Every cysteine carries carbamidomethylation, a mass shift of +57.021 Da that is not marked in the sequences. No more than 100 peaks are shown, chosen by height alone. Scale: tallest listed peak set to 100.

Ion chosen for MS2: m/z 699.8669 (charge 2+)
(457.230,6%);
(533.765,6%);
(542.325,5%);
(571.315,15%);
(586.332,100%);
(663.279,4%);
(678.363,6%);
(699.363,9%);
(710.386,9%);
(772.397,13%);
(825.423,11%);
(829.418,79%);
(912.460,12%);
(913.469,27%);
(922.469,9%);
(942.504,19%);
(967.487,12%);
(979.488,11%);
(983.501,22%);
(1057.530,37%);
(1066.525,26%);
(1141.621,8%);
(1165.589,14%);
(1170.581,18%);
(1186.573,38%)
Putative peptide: VLEN[Deamidated]LGADPSNIR (confidence 0.99)
Modifications: deamidation on N4 | Calculated monoisotopic mass: 1397.7151 Da | Precursor error: +3.0 ppm | Precursor neutral mass: 1397.719 Da
Peaks accounted for: 586.332: y5, 829.418: y8, 1186.573: y11, 1057.530: y10, 942.504: y9, 772.397: y7, 457.230: b4

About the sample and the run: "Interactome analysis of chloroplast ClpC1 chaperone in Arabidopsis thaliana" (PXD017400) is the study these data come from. Source organism: Arabidopsis thaliana. Conditions of this sample: material: rosette leaf, StrepTactin affinity eluate. Protein digestion was performed with trypsin. The experiment used Q Exactive as its mass spectrometer.